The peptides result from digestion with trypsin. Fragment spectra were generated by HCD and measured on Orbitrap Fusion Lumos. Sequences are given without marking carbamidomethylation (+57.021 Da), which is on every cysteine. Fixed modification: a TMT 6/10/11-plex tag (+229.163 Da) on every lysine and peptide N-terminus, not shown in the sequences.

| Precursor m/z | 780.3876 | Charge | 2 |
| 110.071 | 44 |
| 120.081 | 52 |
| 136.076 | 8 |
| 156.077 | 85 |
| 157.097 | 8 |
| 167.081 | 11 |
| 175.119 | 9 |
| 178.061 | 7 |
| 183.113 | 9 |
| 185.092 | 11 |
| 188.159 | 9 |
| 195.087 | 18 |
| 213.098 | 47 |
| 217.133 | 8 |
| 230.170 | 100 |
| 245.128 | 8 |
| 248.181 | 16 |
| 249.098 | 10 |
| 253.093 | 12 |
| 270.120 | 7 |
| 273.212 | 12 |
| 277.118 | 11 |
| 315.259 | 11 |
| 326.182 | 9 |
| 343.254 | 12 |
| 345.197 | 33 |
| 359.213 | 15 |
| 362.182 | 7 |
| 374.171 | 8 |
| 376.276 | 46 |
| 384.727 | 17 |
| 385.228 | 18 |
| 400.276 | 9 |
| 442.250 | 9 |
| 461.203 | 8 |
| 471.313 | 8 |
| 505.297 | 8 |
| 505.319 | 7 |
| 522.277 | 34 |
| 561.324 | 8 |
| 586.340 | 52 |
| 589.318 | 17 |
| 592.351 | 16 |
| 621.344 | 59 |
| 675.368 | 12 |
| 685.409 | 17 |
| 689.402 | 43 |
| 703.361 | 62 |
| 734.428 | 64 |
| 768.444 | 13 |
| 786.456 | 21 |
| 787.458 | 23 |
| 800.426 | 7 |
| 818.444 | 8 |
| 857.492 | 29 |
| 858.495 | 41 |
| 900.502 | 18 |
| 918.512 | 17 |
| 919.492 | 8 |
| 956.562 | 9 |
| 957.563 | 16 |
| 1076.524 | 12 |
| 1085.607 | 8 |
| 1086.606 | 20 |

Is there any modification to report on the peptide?
No modification to report.

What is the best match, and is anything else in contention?
DPFNPFELTNH, probability 99%

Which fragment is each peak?
imm H at 110.07, imm F at 120.08, y1 at 156.08, whole tag at 230.17, y2-NH3 at 253.09, y2 at 270.12, b1 at 345.20, int(PFE) at 374.17, b2 at 442.25, a3 at 561.32, b3 at 589.32, a4 at 675.37, b4 at 703.36, b7 at 1076.52

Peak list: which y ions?
y1 and y2.